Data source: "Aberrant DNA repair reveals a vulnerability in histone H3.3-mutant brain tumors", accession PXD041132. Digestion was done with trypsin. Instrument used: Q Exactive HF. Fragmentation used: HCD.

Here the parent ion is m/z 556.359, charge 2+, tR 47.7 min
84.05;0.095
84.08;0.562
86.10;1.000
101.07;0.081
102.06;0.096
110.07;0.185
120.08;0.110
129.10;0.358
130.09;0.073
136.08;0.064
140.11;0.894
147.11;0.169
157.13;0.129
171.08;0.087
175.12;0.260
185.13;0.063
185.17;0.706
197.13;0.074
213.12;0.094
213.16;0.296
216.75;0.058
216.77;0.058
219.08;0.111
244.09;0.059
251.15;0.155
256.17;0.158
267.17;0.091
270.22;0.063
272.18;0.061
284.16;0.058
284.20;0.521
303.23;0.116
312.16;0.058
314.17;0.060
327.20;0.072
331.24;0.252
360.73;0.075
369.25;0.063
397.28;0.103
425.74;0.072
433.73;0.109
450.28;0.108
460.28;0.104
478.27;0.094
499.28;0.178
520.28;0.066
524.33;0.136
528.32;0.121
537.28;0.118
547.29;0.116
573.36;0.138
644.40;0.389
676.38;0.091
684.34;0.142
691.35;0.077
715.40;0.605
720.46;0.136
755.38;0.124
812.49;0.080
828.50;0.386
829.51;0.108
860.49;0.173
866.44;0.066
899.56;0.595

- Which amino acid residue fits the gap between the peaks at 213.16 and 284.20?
  The residue matching the gap of 71.04 is alanine (A), residue mass 71.04.

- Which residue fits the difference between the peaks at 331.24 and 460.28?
  With a residue mass of 129.04, glutamate (E) matches the gap of 129.04.

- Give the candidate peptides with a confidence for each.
  VIAK[+56.0262]ALEK[+56.0262]K
Confidence: strong

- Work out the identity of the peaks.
  86.10  immonium L/I
185.17  a2
899.56  y7
84.08  immonium K-NH3
284.20  b3
644.40  y5
129.10  y1-H2O
213.16  b2
331.24  y2
147.11  y1
573.36  y4
450.28  y7++
460.28  y3
102.06  immonium E
84.05  immonium E-H2O
130.09  y1-NH3
327.20  int(AK[+56.0262]A)
369.25  int(IAK[+56.0262])
314.17  int(ALE)

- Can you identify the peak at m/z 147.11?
  Assignment for m/z 147.11: y1, i.e. the last residue (K), charge 1+.

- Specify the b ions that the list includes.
  b2 and b3.

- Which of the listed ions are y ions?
  y1, y2, y3, y4, y5 and y7.

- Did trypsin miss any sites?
  The peptide contains none.